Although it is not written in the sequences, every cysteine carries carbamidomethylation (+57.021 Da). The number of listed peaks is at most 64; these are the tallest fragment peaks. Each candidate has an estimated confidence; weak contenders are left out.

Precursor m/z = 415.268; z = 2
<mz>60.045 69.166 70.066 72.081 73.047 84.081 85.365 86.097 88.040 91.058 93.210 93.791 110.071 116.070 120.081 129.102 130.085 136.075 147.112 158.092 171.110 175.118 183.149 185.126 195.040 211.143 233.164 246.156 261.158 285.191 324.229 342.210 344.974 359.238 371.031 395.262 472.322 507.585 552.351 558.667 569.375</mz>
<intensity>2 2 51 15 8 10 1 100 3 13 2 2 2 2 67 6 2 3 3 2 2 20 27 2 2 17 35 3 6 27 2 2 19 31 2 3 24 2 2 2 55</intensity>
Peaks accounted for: {"y1 +R": 175.12, "y2 +A": 246.16, "y3 +L": 359.24, "y4 +L": 472.32, "y5 +P": 569.38, "y5 2+": 285.19, "b2 +LF": 261.16, "y1-NH3": 158.09, "y3-NH3": 342.21, "y5-NH3": 552.35, "a2": 233.16, "int. PL-CO": 183.15, "int. LA": 185.13, "int. PL": 211.14, "int. PLL": 324.23, "int. PLLA": 395.26, "immonium P": 70.07, "immonium L/I": 86.10, "immonium F": 120.08}
Shortlist: {"LFPLLAR": "99%"}
Chemical formula: C41H68N10O8
Matched intensity: 82%
Backbone bonds with an ion: 5 of 6
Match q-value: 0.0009
Measured neutral mass: 828.521 Da
Order taken from the database: L1-F2

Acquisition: Source species: Phaeodactylum tricornutum. Experimental condition: material: cells. For digestion, trypsin was used. The instrument in this experiment was Q Exactive Plus.